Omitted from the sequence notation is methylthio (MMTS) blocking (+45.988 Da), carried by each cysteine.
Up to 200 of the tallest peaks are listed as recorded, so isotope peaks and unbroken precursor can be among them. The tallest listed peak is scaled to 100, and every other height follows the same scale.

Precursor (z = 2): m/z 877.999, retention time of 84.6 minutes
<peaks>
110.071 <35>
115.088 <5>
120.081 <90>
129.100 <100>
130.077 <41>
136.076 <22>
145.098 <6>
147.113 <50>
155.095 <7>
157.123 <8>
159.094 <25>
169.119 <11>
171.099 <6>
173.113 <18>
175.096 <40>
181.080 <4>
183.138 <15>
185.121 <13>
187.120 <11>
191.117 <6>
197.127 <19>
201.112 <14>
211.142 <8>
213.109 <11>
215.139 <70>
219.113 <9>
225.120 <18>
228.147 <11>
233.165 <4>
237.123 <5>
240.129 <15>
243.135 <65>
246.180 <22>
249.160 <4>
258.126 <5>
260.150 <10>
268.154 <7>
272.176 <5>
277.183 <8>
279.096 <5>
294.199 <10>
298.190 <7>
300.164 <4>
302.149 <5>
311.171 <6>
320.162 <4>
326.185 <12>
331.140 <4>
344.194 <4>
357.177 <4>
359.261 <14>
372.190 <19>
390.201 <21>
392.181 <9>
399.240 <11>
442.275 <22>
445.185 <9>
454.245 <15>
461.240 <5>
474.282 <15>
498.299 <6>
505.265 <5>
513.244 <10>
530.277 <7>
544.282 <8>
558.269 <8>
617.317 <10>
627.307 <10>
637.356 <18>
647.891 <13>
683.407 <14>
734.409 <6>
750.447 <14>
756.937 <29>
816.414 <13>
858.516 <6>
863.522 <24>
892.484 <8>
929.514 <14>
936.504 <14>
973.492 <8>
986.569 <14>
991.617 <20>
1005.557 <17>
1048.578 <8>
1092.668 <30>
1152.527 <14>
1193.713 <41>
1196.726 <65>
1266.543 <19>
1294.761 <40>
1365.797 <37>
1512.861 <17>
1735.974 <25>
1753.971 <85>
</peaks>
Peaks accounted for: imm. F 120.081; imm. Y 136.076; y1 147.113; int. FA-28 191.117; a2 215.139; int. FA 219.113; b2-18 225.120; b2 243.135; y2 246.180; int. YD 279.096; int. FAT-18 302.149; int. FAT 320.162; y3 359.261; b3-18 372.190; b3 390.201; int. LYD 392.181; b4 461.240; int. LLYD 505.265; b5-18 544.282; y5 637.356; y11^2 647.891; y12^2 683.407; y6 750.447; y13^2 756.937; y7 863.522; b8 892.484; y8 991.617; b9 1005.557; y9 1092.668; y10 1193.713; y11 1294.761; y12 1365.797; y13 1512.861
Suggested sequence: ELFATTTKLLYDLVK (0.99)
Modifications: none | Share of listed intensity explained: 45% | Cleavages seen: 12 of 14 | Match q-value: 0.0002 | Neutral mass: 1753.983 Da | Order taken from the database: E1-L2, Y11-D12

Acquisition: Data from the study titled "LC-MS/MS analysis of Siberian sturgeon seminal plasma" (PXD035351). Sample from Acipenser baerii. Sample conditions: material: seminal plasma; treatment: LH-RH injection. Proteins were cut into peptides with trypsin. Mass spectrometer: Orbitrap Exploris 480.